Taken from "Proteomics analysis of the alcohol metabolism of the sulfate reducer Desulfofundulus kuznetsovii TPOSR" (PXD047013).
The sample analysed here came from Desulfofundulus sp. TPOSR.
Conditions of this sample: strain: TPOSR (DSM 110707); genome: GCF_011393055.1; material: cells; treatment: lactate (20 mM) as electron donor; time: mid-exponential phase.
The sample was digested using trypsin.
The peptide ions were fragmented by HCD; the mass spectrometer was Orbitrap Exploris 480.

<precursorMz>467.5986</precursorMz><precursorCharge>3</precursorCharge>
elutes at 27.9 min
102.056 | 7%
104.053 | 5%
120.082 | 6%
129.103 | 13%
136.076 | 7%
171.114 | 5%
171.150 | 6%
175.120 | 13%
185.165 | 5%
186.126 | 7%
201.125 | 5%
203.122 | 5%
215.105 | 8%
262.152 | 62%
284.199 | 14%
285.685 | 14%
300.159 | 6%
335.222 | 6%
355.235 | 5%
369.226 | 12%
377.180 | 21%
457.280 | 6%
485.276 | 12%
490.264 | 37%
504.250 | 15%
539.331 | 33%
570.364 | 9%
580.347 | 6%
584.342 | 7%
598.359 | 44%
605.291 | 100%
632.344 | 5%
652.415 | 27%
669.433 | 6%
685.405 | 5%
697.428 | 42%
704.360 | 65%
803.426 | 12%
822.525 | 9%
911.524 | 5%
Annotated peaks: {"605.291": "y5", "704.360": "y6", "262.152": "y2", "598.359": "b6", "697.428": "b7", "490.264": "y4", "377.180": "y3", "284.199": "internal GLL", "175.120": "y1", "485.276": "b5", "803.426": "y7", "570.364": "a6", "215.105": "internal VD", "102.056": "imm(E)", "186.126": "b2", "669.433": "a7", "457.280": "a5", "300.159": "internal EGL", "580.347": "b6-H2O", "911.524": "b9", "171.114": "internal GL"}
Candidate sequences:
1. GKEGLLVVDLDSR | 99%
Modified residues: none
Chemical formula: C60H105N17O21
Calculated mass: 1399.7671 Da
Precursor error: +4.9 ppm
Bond coverage: 9 of 12
Protein: Predicted amidohydrolase (SAMN02745219_02500, A0A1M6J4A2)
Residues: 231-243
Precursor neutral mass: 1399.774 Da
Order not fixed by the main ion series: G1-K2, E3-L5